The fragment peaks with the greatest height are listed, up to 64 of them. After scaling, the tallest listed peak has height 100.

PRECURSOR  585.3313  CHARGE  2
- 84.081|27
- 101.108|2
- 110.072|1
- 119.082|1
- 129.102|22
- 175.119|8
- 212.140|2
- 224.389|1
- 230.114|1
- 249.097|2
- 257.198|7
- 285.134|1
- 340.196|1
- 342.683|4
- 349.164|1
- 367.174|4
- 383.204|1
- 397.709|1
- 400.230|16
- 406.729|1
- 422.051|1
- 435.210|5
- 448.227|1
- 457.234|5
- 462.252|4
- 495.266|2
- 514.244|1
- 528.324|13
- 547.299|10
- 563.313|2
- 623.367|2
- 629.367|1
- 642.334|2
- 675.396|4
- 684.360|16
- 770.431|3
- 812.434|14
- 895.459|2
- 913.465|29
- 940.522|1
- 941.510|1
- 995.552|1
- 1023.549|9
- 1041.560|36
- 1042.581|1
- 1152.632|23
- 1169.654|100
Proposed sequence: KKTQHFPQR
Match confidence: high
PTMs: none
Formula: C52H84N18O13
Mass error: +1.3 ppm
Matched intensity: 73%
Bond coverage: 6 of 8
Precursor neutral mass: 1168.648 Da
Order not fixed by the main ion series: T3-Q4, P7-Q8
Explained peaks:
ion	m/z
K-NH3 immonium	84.081
a1	101.108
H immonium	110.072
y1	175.119
b2	257.198
y5++	342.683
TQH-H2O internal	349.164
TQH internal	367.174
y3-NH3	383.204
y3	400.230
y7-H2O++	448.227
y7++	457.234
KTQH internal	495.266
TQHF internal	514.244
y4	547.299
b5	623.367
y5	684.360
b6	770.431
y7-H2O	895.459
y7	913.465
b8	995.552
y8-H2O	1023.549
y8	1041.560
precursor	1169.654

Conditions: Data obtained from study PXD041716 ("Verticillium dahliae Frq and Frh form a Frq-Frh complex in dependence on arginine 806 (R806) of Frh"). Taxonomy: Verticillium dahliae JR2. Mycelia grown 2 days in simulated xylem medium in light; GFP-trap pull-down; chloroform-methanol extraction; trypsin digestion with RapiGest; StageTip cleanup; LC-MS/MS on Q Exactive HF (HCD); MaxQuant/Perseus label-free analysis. Sample conditions: strain: JR2; material: mycelium; medium: simulated xylem medium; time: 2 days; extract: GFP pull-down eluate. The digest was prepared with trypsin. The instrument in this experiment was Q Exactive HF. Fragments with a clear isotope pattern were recalculated as singly charged ions.